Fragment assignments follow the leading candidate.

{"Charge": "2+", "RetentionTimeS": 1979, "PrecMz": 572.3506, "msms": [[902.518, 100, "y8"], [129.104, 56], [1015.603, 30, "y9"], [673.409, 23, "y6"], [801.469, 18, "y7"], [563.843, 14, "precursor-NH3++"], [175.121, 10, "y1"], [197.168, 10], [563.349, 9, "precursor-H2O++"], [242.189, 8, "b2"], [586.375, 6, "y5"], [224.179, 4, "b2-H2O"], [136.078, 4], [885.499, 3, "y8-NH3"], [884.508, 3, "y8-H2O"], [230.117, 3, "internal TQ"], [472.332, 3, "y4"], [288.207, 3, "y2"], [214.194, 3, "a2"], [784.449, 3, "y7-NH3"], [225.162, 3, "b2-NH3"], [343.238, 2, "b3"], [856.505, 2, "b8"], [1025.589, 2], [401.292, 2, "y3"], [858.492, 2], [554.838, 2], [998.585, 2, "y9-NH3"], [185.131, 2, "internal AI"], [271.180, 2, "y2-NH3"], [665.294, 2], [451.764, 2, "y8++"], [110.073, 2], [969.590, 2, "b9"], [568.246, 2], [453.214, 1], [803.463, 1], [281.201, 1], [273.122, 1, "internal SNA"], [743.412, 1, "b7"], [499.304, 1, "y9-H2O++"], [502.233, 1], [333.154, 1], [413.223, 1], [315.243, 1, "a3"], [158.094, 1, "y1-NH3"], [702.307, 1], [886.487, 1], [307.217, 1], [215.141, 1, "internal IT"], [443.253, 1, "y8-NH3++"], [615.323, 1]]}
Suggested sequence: KITQSNAILR 0.99
Calculated mass: 1142.6772 Da
Matched intensity: 74%
Neutral mass: 1142.687 Da
Residues whose order the peaks leave open: none

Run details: Species sampled: Homo sapiens. Fragmentation | HCD.